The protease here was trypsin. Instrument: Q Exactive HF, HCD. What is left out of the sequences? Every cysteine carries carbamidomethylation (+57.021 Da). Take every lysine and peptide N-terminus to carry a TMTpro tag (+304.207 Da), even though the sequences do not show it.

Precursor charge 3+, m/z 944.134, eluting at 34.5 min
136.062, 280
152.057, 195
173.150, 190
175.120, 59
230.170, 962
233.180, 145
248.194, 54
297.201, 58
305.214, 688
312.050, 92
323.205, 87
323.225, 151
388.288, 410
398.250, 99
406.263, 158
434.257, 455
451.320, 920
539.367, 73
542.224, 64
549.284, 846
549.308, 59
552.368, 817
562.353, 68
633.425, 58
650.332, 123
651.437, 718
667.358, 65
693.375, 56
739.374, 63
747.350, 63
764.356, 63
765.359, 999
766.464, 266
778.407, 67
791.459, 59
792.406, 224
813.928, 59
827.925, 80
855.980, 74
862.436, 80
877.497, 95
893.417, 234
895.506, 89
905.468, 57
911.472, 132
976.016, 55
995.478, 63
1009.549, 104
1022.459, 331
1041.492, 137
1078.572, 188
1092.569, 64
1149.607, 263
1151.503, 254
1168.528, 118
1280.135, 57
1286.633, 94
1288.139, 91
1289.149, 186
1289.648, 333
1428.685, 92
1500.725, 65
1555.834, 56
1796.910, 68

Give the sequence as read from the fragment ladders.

The 3+ precursor at m/z 944.134 corresponds to a neutral mass of 2829.380 Da.

In the y series, reading runs from the C-terminus and begins at water plus a proton (19.018):
y1 451.320: +432.302 = K(+304.21)
y2 552.368: +101.048 = T
y3 651.437: +99.069 = V
y4 766.464: +115.027 = D
y5 895.506: +129.042 = E
y6 1009.549: +114.043 = N
From the last y ion up to MH+: 1820.84 = an open gap

Series: b; read from: N-terminus; start: a proton (1.007):
b1 434.257: +433.250 = E with the terminal +304.21
b2 549.284: +115.027 = D
b3 650.332: +101.048 = T
b4 765.359: +115.027 = D
b5 893.417: +128.058 = Q
b6 1022.459: +129.042 = E
b7 1151.503: +129.044 = E

Joining the ladders at b 1151.503 and y 1009.549: 670.34 = an open gap

Combined: EDTDQEE{670.34}NEDVTK. These steps give only the mass of each gap.

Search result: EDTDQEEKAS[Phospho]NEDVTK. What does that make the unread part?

K[TMTpro]AS[Phospho] weighs 670.338, for the gap of 670.34.
Total: 2829.374 Da calculated, 2829.380 Da from the precursor.

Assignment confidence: very high
Assignments:
305.214	intact tag
406.263	a1
434.257	b1
451.320	y1
549.284	b2
552.368	y2
562.353	int(EK)
633.425	y3-H2O
650.332	b3
651.437	y3
747.350	b4-H2O
765.359	b4
766.464	y4
791.459	y9-H3PO4 2+
792.406	b8 2+
827.925	b9 2+
855.980	y10-H3PO4 2+
862.436	b10-H3PO4 2+
877.497	y5-H2O
893.417	b5
895.506	y5
911.472	parent-H3PO4 3+
1009.549	y6
1022.459	b6
1041.492	b13-H3PO4 2+
1078.572	y7-H3PO4
1092.569	y14-H3PO4 2+
1149.607	y8-H3PO4
1151.503	b7